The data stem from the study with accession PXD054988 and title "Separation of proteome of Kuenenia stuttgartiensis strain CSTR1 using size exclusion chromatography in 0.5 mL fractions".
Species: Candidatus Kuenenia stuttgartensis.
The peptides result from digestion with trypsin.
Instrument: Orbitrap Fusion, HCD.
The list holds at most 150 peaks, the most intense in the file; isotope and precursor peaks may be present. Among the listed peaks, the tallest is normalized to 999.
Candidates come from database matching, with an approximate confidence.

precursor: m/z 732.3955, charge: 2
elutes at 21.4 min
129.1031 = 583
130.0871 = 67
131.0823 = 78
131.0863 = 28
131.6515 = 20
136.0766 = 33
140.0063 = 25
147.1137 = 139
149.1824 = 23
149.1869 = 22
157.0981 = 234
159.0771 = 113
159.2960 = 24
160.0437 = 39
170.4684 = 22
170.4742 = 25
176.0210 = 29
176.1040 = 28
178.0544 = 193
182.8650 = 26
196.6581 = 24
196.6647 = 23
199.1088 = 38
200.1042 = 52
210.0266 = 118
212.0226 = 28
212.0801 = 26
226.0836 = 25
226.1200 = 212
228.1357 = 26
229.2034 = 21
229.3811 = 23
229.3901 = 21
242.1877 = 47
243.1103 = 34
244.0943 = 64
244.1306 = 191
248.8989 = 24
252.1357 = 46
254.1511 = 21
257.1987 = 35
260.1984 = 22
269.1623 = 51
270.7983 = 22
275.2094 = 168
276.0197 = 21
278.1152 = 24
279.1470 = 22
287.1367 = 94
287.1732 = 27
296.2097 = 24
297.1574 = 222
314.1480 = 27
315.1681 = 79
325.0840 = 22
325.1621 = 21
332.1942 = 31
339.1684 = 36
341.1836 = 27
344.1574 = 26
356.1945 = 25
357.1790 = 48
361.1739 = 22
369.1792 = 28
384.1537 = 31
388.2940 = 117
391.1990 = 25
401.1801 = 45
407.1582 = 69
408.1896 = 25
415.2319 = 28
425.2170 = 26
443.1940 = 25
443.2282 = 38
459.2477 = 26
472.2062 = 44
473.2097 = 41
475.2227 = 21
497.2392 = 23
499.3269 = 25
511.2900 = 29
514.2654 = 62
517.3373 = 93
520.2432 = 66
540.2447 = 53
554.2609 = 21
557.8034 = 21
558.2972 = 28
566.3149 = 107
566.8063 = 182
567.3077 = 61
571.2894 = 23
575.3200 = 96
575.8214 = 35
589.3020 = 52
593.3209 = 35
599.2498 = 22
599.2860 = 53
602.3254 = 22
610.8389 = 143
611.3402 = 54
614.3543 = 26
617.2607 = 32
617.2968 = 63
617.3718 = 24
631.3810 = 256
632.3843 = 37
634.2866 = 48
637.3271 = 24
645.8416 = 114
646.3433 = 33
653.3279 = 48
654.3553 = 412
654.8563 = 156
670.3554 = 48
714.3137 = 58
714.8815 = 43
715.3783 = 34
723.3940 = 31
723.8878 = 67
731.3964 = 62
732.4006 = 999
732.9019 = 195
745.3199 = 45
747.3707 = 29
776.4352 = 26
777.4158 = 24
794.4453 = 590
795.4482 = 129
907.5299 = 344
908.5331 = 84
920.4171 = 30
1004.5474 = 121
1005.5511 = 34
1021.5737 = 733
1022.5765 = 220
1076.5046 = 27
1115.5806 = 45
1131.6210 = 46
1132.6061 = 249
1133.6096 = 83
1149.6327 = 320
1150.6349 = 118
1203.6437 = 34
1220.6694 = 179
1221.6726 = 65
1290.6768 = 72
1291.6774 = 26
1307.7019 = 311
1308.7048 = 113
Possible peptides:
1) GVSAQNLYNELKK	0.99
Modified residues: none | Calculated mass: 1462.7780 Da | Explained intensity: 82% | Backbone bonds with an ion: 11 of 12 | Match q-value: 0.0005 | Protein's organism: Kuenenia stuttgartiensis | Observed mass: 1462.776 Da | Stretches of unproven order: G1-V2
Explained peaks: [(129.1031, "a2"), (130.0871, "y1-NH3"), (131.0823, "internal SA-CO"), (136.0766, "immonium Y"), (147.1137, "y1"), (157.0981, "b2"), (159.0771, "internal SA"), (200.1042, "internal AQ"), (226.0836, "internal NE-H2O"), (226.1200, "b3-H2O"), (228.1357, "internal NL"), (242.1877, "internal LK"), (243.1103, "internal QN"), (244.0943, "internal NE"), (244.1306, "b3"), (257.1987, "y2-H2O"), (275.2094, "y2"), (278.1152, "internal YN"), (287.1367, "internal SAQ"), (287.1732, "a4"), (297.1574, "b4-H2O"), (314.1480, "internal AQN"), (315.1681, "b4"), (339.1684, "internal NEL-H2O"), (356.1945, "internal QNL"), (357.1790, "internal NEL"), (388.2940, "y3"), (391.1990, "internal NLY"), (401.1801, "internal SAQN"), (407.1582, "internal YNE"), (415.2319, "a5"), (425.2170, "b5-H2O"), (443.2282, "b5"), (499.3269, "y4-H2O"), (511.2900, "y8++"), (517.3373, "y4"), (520.2432, "internal LYNE"), (540.2447, "b6-NH3"), (566.3149, "y9-H2O++"), (566.8063, "y9-NH3++"), (567.3077, "y9-NH3++ isotope"), (575.3200, "y9++"), (575.8214, "y9++ isotope"), (602.3254, "y10-NH3++"), (610.8389, "y10++"), (611.3402, "y10++ isotope"), (614.3543, "y5-NH3"), (631.3810, "y5"), (632.3843, "y5 isotope"), (645.8416, "y11-NH3++"), (646.3433, "y11-NH3++ isotope"), (653.3279, "b7-NH3"), (654.3553, "y11++"), (654.8563, "y11++ isotope"), (670.3554, "b7"), (723.3940, "p-H2O++"), (723.8878, "p-NH3++"), (732.4006, "p++"), (732.9019, "p++ isotope"), (776.4352, "y6-H2O"), (777.4158, "y6-NH3"), (794.4453, "y6"), (795.4482, "y6 isotope"), (907.5299, "y7"), (908.5331, "y7 isotope"), (1004.5474, "y8-NH3"), (1005.5511, "y8-NH3 isotope"), (1021.5737, "y8"), (1022.5765, "y8 isotope"), (1076.5046, "b10"), (1131.6210, "y9-H2O"), (1132.6061, "y9-NH3"), (1133.6096, "y9-NH3 isotope"), (1149.6327, "y9"), (1150.6349, "y9 isotope"), (1203.6437, "y10-NH3"), (1220.6694, "y10"), (1221.6726, "y10 isotope"), (1290.6768, "y11-NH3"), (1291.6774, "y11-NH3 isotope"), (1307.7019, "y11"), (1308.7048, "y11 isotope")]